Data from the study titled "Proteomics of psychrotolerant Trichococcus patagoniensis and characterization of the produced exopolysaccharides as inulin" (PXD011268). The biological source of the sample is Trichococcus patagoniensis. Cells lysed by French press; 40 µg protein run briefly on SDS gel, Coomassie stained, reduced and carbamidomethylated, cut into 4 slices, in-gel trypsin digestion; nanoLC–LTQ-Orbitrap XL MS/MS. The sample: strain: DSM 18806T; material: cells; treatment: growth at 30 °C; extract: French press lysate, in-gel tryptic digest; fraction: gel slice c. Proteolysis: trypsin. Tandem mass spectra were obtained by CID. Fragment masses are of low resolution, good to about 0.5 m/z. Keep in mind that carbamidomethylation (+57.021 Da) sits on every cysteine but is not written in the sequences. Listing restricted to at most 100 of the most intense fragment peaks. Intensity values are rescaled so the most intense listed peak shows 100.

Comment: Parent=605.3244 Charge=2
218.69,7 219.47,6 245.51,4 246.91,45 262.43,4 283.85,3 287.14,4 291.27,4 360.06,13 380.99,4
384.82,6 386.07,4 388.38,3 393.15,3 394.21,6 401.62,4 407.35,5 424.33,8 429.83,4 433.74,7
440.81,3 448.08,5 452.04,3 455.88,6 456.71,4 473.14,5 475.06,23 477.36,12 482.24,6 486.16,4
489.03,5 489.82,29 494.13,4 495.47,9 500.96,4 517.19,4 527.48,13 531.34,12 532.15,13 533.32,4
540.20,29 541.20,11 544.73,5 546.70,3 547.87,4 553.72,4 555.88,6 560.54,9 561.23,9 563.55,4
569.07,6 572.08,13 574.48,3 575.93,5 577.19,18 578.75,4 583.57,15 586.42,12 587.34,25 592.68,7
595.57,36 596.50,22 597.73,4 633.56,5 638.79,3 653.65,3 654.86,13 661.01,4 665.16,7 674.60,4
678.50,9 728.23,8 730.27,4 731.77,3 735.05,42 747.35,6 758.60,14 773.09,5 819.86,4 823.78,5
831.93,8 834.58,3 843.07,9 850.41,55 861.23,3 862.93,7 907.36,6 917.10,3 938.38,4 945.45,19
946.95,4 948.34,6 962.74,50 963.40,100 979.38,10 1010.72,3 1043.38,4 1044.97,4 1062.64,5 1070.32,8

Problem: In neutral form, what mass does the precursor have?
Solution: The value is 1208.634 Da, the product of (m/z − 1.00728) and 2.

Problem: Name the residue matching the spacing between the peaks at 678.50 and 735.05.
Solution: gap=56.55; residue=glycine (G); residue mass=57.02

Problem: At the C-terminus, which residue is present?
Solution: Lysine (K)

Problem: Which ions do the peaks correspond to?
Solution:
  246.91 b2
  360.06 b3
  448.08 y4
  475.06 b4
  532.15 b5
  533.32 b5+i
  577.19 y5
  678.50 y6
  735.05 y7
  850.41 y8
  861.23 b8
  945.45 y9-H2O
  963.40 y9

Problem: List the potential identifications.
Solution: VFIDGTEVTTK
Match probability: 99%

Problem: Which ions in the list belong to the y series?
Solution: y4, y5, y6, y7, y8 and y9.